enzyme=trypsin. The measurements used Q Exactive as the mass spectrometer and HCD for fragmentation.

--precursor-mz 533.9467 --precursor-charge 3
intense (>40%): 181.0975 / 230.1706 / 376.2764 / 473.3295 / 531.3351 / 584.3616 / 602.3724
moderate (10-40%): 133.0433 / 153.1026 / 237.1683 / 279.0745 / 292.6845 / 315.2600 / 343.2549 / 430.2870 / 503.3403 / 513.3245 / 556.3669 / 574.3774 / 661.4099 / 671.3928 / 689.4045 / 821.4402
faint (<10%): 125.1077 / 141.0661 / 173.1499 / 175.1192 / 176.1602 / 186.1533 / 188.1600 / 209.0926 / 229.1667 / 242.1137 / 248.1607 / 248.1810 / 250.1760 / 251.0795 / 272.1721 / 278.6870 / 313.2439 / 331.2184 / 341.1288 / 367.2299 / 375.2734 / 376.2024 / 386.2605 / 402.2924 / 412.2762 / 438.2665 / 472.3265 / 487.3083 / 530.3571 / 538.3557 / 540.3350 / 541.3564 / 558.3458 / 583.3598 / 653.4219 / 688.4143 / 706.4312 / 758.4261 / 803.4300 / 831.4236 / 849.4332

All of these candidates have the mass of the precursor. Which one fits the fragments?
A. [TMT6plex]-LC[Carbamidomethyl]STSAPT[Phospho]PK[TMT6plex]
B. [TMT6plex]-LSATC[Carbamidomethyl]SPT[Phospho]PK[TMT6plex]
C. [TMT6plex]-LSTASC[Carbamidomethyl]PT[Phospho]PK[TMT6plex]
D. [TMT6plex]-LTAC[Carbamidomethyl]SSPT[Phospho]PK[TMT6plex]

[TMT6plex]-LSTASC[Carbamidomethyl]PT[Phospho]PK[TMT6plex], option C. Matched b and y ions per candidate: 6 for A, 8 for B, 10 for C and 6 for D.

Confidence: very strong
Explained peaks: {"y1": 376.2764, "y2": 473.3295, "y2++": 237.1683, "y4++": 376.2024, "b1": 343.2549, "b2": 430.2870, "b3": 531.3351, "b4": 602.3724, "b5": 689.4045, "b6": 849.4332, "y3-H3PO4": 556.3669, "y3-H3PO4++": 278.6870, "y4-H3PO4": 653.4219, "b2-H2O": 412.2762, "b3-H2O": 513.3245, "b4-H2O": 584.3616, "b5-H2O": 671.3928, "b6-H2O": 831.4236, "a1": 315.2600, "a2": 402.2924, "a3": 503.3403, "a4": 574.3774, "a5": 661.4099, "a6": 821.4402, "internal PT[Phospho]-CO": 251.0795, "internal PT[Phospho]": 279.0745, "immonium C(cam)": 133.0433, "tag ion": 230.1706}